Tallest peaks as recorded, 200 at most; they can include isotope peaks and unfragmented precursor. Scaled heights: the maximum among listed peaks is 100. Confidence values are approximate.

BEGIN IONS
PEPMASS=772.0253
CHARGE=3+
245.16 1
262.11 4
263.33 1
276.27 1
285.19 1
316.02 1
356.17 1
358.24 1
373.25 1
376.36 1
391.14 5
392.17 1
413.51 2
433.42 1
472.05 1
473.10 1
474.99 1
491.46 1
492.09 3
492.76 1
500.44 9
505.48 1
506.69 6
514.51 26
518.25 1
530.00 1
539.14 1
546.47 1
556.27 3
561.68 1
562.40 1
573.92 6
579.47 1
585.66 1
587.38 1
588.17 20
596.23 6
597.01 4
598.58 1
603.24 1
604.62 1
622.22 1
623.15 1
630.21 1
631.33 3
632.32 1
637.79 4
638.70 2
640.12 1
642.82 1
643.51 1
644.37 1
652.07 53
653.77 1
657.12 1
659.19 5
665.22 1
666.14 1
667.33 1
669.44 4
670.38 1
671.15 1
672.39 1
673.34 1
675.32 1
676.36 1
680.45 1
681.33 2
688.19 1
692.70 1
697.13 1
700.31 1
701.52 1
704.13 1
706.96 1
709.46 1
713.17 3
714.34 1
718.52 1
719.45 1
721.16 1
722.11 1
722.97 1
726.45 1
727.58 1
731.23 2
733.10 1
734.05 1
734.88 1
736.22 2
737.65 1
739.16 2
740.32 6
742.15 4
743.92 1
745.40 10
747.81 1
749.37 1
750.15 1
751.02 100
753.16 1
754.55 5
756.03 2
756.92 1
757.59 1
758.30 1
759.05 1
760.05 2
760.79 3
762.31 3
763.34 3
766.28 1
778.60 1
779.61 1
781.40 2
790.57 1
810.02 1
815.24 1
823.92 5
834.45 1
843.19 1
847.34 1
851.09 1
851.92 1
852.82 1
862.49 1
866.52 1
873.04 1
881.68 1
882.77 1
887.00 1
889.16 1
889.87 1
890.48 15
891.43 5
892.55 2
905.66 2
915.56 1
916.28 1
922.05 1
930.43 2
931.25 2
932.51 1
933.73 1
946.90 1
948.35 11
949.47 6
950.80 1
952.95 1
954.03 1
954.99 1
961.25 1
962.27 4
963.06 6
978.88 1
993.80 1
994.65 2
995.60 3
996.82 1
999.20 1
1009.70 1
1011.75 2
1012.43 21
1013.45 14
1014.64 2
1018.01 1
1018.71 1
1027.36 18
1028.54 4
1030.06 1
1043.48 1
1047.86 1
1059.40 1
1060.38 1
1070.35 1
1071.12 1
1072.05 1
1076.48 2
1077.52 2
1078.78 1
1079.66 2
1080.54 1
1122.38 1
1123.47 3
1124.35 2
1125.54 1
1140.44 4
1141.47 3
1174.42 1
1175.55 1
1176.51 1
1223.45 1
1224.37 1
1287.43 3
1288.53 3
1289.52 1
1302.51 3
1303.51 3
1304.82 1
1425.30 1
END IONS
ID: [+229.1629]-QC[+57.0215]IMQHFQPM[+15.9949]VYDESR
Conf.: almost certain
Also possible: n/a
Formula: C96[13C]4H153N26[15N]O30S3
Error: -0.1 ppm
Intensity explained: 38%
Bond coverage: 8 of 15
Taxon: Saccharomyces cerevisiae
Neutral mass: 2313.054 Da
Marked peaks: 262.11 [y2] | 391.14 [y3] | 392.17 [y3 13C] | 506.69 [y8^2] | 514.51 [b6^2] | 588.17 [b7^2] | 631.33 [b3] | 632.32 [b3 13C] | 652.07 [b8^2] | 745.40 [b4-NH3] | 762.31 [b4] | 890.48 [b5] | 891.43 [b5 13C] | 1012.43 [y8] | 1013.45 [y8 13C] | 1027.36 [b6 or b14^2] | 1123.47 [y9-NH3] | 1124.35 [y9-NH3 13C] | 1140.44 [y9] | 1141.47 [y9 13C] | 1287.43 [y10] | 1302.51 [b8]

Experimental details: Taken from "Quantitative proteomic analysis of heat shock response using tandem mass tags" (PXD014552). The sample was prepared from Saccharomyces cerevisiae. Experimental condition: run type: fraction series; method: TMT 2-plex, multinotch SPS-MS3, Orbitrap Fusion; fraction: super-fraction 6. MS2 resolution: low (0.5 m/z tolerance).